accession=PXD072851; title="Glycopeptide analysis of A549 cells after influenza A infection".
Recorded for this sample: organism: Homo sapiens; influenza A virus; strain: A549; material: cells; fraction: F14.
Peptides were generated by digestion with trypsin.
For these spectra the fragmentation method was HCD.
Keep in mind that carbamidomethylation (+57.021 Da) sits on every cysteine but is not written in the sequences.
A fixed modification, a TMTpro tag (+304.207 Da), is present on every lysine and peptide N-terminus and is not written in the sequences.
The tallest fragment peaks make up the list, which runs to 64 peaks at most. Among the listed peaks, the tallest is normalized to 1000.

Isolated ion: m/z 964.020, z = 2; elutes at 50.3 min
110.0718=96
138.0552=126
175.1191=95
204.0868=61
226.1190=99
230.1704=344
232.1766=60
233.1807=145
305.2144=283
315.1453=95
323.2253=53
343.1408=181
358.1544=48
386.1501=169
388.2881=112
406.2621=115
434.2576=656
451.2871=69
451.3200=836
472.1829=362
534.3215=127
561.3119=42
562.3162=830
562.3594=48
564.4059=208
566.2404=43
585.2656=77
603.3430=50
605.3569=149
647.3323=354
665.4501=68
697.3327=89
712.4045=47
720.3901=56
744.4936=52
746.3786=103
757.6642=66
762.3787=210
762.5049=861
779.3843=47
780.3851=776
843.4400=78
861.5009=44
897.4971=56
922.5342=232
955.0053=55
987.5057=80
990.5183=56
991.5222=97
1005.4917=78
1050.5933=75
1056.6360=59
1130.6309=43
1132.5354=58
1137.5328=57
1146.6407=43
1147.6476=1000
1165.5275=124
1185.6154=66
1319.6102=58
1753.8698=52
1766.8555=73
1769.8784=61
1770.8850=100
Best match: EQW[Dioxidation]PQCPTIK (probable, 90%)
PTMs: dioxidation on W3
Formula: C73[13C]14H137N17[15N]4O25S
Theoretical neutral mass: 1926.0166 Da
Matched intensity: 64%
Bond coverage: 9 of 9
Source protein: Cathepsin B (CTSB, P07858)
Protein positions: 88-97
Taxon: Homo sapiens
Observed mass: 1926.025 Da
Order not fixed by the main ion series: none
Matched peaks: 1147.6476 is y7, 762.5049 is y4, 451.3200 is y1, 562.3162 is b2, 780.3851 is b3, 434.2576 is b1, 305.2144 is tag ion, 922.5342 is y5, 762.3787 is b3-18, 564.4059 is y2, 386.1501 is int. PQC, 534.3215 is a2, 1165.5275 is b6, 406.2621 is a1, 226.1190 is int. PQ, 697.3327 is int. PQCPTI, 1005.4917 is b5, 1050.5933 is y6, 665.4501 is y3, 1137.5328 is a6, 955.0053 is p-18^2, 744.4936 is y4-18, 1130.6309 is y7-17